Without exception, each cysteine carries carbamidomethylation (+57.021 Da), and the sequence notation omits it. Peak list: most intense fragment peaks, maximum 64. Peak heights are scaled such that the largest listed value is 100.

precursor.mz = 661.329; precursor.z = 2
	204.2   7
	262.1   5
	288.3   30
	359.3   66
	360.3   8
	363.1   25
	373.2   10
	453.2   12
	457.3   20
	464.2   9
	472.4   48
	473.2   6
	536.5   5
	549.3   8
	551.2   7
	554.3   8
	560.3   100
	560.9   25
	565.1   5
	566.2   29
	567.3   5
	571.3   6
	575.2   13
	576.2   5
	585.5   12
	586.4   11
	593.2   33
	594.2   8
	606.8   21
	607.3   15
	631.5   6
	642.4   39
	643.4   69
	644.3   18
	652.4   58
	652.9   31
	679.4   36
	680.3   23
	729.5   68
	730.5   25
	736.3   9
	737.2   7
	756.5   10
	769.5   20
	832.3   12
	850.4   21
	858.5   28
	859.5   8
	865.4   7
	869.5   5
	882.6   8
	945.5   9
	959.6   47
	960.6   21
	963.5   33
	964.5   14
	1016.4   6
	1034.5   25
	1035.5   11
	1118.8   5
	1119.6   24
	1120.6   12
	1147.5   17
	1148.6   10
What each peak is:
- 288.3: y2 +LR
- 359.3: y3 +A
- 472.4: y4 +L
- 585.5: y5 +L
- 642.4: y6 +G
- 729.5: y7 +S
- 858.5: y8 +E
- 959.6: y9 +T
- 1119.6: y10 +C
- 560.3: y10²⁺
- 363.1: b3 +AMC
- 464.2: b4 +T
- 593.2: b5 +E
- 680.3: b6 +S
- 850.4: b8 +GL
- 963.5: b9 +L
- 1034.5: b10 +A
- 1147.5: b11 +L
- 575.2: b5-H2O
- 832.3: b8-H2O
- 945.5: b9-H2O
- 1016.4: b10-H2O
- 565.1: a5
- 652.4: precursor-H2O²⁺
- 360.3: y3 isotope
- 473.2: y4 isotope
- 594.2: b5 isotope
- 730.5: y7 isotope
- 859.5: y8 isotope
- 960.6: y9 isotope
- 964.5: b9 isotope
- 1035.5: b10 isotope
- 1120.6: y10 isotope
- 1148.6: b11 isotope
Best candidate: AMCTESGLLALR
Assignment confidence: very high
Modifications: only the fixed ones
Chemical formula: C54H96N16O18S2
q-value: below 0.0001
Protein: AAA+ ATPase domain-containing protein (AB1Y20_010176, A0AB34K6P1)
Protein positions: 398-409
Organism: Prymnesium parvum
Residues whose order the peaks leave open: A1-M2

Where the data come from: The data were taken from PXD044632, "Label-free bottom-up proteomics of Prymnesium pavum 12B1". The biological material was derived from Prymnesium parvum. Conditions of this sample: strain: 12B1; material: lyophilized cell pellet; extract: tryptic peptides (urea/SDS lysate). Enzyme used for proteolysis: trypsin. Measured on Orbitrap Fusion (CID). Fragment m/z values are accurate only to about 0.5.